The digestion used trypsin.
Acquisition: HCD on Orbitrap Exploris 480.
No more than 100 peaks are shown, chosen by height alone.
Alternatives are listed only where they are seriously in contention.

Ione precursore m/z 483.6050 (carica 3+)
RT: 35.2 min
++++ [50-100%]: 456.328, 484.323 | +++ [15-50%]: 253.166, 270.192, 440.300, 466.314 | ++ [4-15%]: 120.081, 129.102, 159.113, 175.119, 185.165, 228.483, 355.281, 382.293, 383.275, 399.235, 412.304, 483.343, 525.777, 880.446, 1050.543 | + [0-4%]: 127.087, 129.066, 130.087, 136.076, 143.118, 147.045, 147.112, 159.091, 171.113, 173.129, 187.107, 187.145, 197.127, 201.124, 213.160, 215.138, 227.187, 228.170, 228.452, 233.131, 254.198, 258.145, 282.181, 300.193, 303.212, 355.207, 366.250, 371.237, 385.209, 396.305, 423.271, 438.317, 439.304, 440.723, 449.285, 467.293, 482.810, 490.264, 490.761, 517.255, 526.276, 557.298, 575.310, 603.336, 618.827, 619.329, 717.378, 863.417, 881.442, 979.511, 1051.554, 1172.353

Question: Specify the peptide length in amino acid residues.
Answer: A total of 12 residues.

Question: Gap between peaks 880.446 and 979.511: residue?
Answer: Gap 99.065: valine (V), residue mass 99.068.

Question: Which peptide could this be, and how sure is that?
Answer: VLSVAVYNHYKR
How sure: confident, 99%

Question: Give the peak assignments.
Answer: 136.076 [Y immonium], 175.119 [y1], 185.165 [a2], 213.160 [b2], 282.181 [b3-H2O], 300.193 [b3], 303.212 [y2], 440.723 [y6^2], 490.264 [y7^2], 525.777 [y8^2], 526.276 [y8^2+i], 575.310 [y9^2], 603.336 [y4], 618.827 [y10^2], 619.329 [y10^2+i], 717.378 [y5], 863.417 [y6-NH3], 880.446 [y6], 881.442 [y6+i], 979.511 [y7], 1050.543 [y8], 1051.554 [y8+i]

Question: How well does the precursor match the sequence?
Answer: The calculated m/z is 483.6051, so the error is -0.3 ppm.